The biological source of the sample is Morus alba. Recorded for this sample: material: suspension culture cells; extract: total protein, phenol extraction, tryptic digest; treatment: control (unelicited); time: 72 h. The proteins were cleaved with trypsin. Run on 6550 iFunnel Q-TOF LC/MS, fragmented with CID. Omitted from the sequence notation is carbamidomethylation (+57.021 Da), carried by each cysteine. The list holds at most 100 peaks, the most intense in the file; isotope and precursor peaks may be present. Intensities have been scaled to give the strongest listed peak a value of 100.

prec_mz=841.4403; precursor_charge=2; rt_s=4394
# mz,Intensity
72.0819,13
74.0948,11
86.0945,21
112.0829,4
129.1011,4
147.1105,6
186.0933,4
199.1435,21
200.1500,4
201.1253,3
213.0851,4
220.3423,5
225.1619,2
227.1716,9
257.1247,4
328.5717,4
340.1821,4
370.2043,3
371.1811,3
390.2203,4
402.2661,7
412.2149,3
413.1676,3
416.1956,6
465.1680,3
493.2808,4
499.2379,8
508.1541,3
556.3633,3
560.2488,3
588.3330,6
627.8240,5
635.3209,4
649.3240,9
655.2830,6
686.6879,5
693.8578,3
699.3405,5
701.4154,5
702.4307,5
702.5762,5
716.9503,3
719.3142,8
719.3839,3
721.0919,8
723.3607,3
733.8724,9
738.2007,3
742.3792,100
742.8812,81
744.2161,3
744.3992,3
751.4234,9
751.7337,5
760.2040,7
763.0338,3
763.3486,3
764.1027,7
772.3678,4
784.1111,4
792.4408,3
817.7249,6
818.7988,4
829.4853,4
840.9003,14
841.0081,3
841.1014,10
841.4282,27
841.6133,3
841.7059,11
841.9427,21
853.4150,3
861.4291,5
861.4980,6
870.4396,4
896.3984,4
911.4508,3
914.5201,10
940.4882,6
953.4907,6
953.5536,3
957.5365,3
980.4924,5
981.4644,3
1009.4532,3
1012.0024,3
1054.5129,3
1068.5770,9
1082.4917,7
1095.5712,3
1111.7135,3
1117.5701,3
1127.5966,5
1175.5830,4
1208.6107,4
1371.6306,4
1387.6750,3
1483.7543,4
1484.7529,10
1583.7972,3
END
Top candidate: VVPDWQQQLGEALAK [high, 90%]
Formula: C76H120N20O23
Matched peaks:
m/z 147.1105: y1
m/z 402.2661: y4
m/z 588.3330: y6
m/z 701.4154: y7
m/z 829.4853: y8
m/z 957.5365: y9
m/z 693.8578: y12^2+
m/z 1483.7543: y13
m/z 742.3792: y13^2+
m/z 199.1435: b2
m/z 853.4150: b7
m/z 981.4644: b8
m/z 129.1011: y1-H2O
m/z 201.1253: y2-NH3
m/z 940.4882: y9-NH3
m/z 1068.5770: y10-NH3
m/z 627.8240: y11-NH3^2+
m/z 733.8724: y13-NH3^2+
m/z 370.2043: internal QQL
m/z 655.2830: internal PDWQQ
m/z 72.0819: Imm-V
m/z 86.0945: Imm-L/I
m/z 742.8812: y13^2+ iso1